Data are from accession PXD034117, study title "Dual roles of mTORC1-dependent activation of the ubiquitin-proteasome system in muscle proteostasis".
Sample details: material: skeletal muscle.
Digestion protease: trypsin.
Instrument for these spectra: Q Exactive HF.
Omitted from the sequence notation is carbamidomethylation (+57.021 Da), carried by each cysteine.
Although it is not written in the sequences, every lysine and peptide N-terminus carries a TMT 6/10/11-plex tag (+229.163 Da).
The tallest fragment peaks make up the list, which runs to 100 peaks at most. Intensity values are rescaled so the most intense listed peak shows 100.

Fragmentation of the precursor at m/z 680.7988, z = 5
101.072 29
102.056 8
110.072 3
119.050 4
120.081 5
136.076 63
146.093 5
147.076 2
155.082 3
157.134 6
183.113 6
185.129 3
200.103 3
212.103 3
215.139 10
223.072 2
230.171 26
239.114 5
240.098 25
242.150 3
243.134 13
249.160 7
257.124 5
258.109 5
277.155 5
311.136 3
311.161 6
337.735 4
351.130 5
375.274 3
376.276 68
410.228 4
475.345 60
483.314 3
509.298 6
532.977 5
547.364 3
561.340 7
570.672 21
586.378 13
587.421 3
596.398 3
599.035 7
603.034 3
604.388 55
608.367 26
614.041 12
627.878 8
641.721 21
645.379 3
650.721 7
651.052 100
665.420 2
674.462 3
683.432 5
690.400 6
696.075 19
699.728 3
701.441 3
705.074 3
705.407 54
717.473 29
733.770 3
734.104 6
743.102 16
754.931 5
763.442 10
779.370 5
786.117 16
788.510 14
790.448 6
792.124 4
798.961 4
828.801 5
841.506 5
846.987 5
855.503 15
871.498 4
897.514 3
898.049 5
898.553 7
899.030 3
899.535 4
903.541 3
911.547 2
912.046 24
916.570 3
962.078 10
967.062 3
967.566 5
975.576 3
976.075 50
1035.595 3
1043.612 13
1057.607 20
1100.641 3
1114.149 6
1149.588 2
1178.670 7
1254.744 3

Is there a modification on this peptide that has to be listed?
No modification to report.

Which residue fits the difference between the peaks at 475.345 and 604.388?
With a residue mass of 129.043, glutamate (E) matches the gap of 129.043.

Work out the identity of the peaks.
y1 +K	376.276
y2 +V	475.345
y3 +E	604.388
y4 +L	717.473
y5 +A	788.510
y6 +Q	916.570
b2 +KS	674.462
b2^2	337.735
b8	1254.744
b8^2	627.878
b10^2 +RD	763.442
b10^3	509.298
b11^2 +A	798.961
b11^3	532.977
b12^2 +L	855.503
b12^3	570.672
b13^2 +L	912.046
b13^3	608.367
b14^2 +Q	976.075
b14^3	651.052
b15^2 +Y	1057.607
b15^3	705.407
b16^2 +L	1114.149
b16^3	743.102
b17^2 +E	1178.670
b17^3	786.117
b18^3 +Q	828.801
y3-H2O	586.378
y6-H2O	898.553
y6-NH3	899.535
b10-NH3^2	754.931
b11-NH3^2	790.448
b12-NH3^2	846.987
b14-H2O^2	967.062
b14-NH3^2	967.566
int. GP	155.082
int. AL-CO	157.134
int. AL	185.129
int. QA	200.103
int. LE-CO	215.139
int. EQ-H2O	240.098
int. LQ	242.150
int. LE	243.134
int. YL-CO	249.160
int. QQ	257.124
int. EQ	258.109
int. YL	277.155
immonium Q	101.072
immonium E	102.056
immonium Y	136.076
cleaved tag	230.171

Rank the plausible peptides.
KSPTGPLDRDALLQYLEQQALEVK - near certain

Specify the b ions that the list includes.
b2, b8, b10, b11, b12, b13, b14, b15, b16, b17 and b18.

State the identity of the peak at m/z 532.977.
Assignment for m/z 532.977: b11^3, i.e. the first 11 residues (KSPTGPLDRDA), charge 3+.